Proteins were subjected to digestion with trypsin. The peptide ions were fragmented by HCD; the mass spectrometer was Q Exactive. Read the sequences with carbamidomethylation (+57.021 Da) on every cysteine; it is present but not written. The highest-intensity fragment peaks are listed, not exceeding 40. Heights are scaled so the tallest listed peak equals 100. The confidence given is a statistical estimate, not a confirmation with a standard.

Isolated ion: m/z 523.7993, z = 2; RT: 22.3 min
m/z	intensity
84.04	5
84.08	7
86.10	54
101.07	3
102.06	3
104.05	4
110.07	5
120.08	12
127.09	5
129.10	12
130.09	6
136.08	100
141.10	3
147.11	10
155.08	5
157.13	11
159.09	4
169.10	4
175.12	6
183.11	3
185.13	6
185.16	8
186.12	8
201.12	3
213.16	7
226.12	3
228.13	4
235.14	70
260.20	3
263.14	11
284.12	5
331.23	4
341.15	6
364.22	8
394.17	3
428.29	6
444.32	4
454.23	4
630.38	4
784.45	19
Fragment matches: 147.11 y_1 +K, 260.20 y_2 +L, 331.23 y_3 +A, 444.32 y_4 +L, 630.38 y_6 +AD, 364.22 y_7^2 +P, 784.45 y_8 +G, 263.14 b_2 +YV, 129.10 y_1-18, 130.09 y_1-17, 235.14 a_2, 127.09 int. GP-28, 141.10 int. PA-28, 155.08 int. GP, 157.13 int. LA-28, 169.10 int. PA, 185.13 int. LA, 226.12 int. GPA, 284.12 int. PAD, 341.15 int. GPAD, 84.08 imm K-17, 86.10 imm L/I, 136.08 imm Y
Best match: YVGPADLALK
Estimated confidence: 0.99
Also possible: nothing close
Calculated mass: 1045.5808 Da
Backbone bonds with an ion: 7 of 9
Observed mass: 1045.584 Da
Stretches of unproven order: Y1-V2, A5-D6